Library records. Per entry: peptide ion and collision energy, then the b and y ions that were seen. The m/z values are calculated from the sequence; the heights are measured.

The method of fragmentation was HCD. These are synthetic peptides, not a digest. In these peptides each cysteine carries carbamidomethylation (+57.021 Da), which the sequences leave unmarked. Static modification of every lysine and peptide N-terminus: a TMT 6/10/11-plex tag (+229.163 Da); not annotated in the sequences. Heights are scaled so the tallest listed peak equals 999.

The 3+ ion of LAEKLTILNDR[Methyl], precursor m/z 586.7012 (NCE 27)
189.135 699 y1
304.162 50 y2
343.254 90 b1
414.291 30 b2
450.800 50 b4^2+
507.342 130 b5^2+
543.334 60 b3
557.865 170 b6^2+
608.385 150 y8^2+
614.407 170 b7^2+
644.373 40 y5
670.950 90 b8^2+
708.425 140 y10^2+
727.971 60 b9^2+
745.420 40 y6
785.484 999 b10^2+

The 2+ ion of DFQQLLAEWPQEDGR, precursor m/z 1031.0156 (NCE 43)
175.119 150 y1
232.140 999 y2
345.197 719 b1
347.167 160 y3
476.210 40 y4
492.266 240 b2
544.244 40 y9^2+
604.269 10 y5
620.324 320 b3
701.321 160 y6
748.383 400 b4
861.467 200 b5
887.401 130 y7
974.551 100 b6
1016.443 20 y8
1045.588 50 b7
1087.480 40 y9
1174.631 40 b8
1200.564 30 y10
1313.648 20 y11

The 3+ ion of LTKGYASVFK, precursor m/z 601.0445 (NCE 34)
343.254 320 b1
376.276 410 y1
401.284 250 b3^2+
429.794 210 b4^2+
444.302 80 b2
511.326 719 b5^2+
523.344 679 y2
546.845 639 b6^2+
590.361 999 b7^2+
622.413 230 y3
639.895 559 b8^2+
679.416 150 y8^2+
709.445 400 y4
713.429 230 b9^2+
729.940 589 y9^2+
780.482 300 y5
943.545 50 y6
1000.567 120 y7
1092.682 50 b6

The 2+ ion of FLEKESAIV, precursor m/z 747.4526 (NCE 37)
231.170 70 y2
377.239 310 b1
488.815 110 b4^2+
490.323 140 b2
553.337 390 b5^2+
596.853 729 b6^2+
619.365 220 b3
632.371 999 b7^2+
688.913 470 b8^2+
875.540 120 y6
1004.583 90 y7
1117.667 110 y8
1192.698 30 b6
1263.735 20 b7